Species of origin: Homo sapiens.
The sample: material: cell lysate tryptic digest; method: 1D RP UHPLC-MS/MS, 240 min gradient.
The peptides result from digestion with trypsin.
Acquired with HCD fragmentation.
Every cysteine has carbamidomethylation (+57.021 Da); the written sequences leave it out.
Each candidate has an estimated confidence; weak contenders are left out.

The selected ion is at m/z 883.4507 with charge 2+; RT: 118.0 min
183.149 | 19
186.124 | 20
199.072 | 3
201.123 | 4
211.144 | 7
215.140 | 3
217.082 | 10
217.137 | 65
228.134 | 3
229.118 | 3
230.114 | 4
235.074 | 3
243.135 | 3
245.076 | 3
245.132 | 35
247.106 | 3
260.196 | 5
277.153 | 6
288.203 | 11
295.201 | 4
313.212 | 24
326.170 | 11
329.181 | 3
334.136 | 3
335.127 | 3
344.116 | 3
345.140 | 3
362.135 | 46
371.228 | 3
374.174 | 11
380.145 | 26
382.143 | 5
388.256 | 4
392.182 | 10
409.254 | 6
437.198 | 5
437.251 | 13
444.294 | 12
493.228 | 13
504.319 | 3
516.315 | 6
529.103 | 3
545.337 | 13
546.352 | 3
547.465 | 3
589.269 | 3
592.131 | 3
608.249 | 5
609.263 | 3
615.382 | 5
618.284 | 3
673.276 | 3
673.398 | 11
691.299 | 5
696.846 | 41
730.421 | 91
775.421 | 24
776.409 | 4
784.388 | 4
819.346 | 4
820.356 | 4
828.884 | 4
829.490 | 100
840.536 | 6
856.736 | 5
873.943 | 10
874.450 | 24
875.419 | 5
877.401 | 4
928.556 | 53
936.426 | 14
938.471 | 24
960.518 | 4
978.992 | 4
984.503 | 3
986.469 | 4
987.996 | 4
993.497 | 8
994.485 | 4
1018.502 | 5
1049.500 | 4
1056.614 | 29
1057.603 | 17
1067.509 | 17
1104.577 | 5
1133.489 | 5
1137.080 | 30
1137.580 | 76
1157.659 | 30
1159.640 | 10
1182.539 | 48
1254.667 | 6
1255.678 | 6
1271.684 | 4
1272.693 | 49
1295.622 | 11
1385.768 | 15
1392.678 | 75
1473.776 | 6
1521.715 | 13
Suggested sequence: DTYLDTQVVGQTGVIR selected as M+1
Assignment confidence: fairly confident, 90%
Mods: none
Molecular formula: C76H125N21O27
Theoretical neutral mass: 1763.9054 Da
Matched intensity: 45%
Backbone bonds with an ion: 12 of 15
Order not fixed by the main ion series: D1-T2, G13-V14, I15-R16
Matched peaks: 288.203 (y2), 444.294 (y4), 545.337 (y5), 673.398 (y6), 730.421 (y7), 829.490 (y8), 928.556 (y9), 1056.614 (y10), 1157.659 (y11), 1272.693 (y12), 1385.768 (y13), 217.082 (b2), 380.145 (b3), 493.228 (b4), 608.249 (b5), 936.426 (b8), 1254.667 (y12-H2O), 1255.678 (y12-NH3), 199.072 (b2-H2O), 362.135 (b3-H2O), 691.299 (b6-H2O), 819.346 (b7-H2O), 873.943 (parent-H2O++), 874.450 (parent-NH3++), 201.123 (LD-CO internal), 228.134 (QV internal), 229.118 (LD internal), 230.114 (TQ internal), 277.153 (YL internal), 329.181 (TQV internal), 345.140 (DTQ internal), 371.228 (TGVI internal), 392.182 (YLD internal), 820.356 (b7-H2O isotope)
Likely interfering peptide: MIEPIDEYCVQQLK [z=2] - 245.132 (b2), 260.196 (y2), 374.174 (b3), 388.256 (y3), 516.315 (y4), 615.382 (y5), 938.471 (y7), 1182.539 (y9), 1295.622 (y10), 1392.678 (y11), 1521.715 (y12)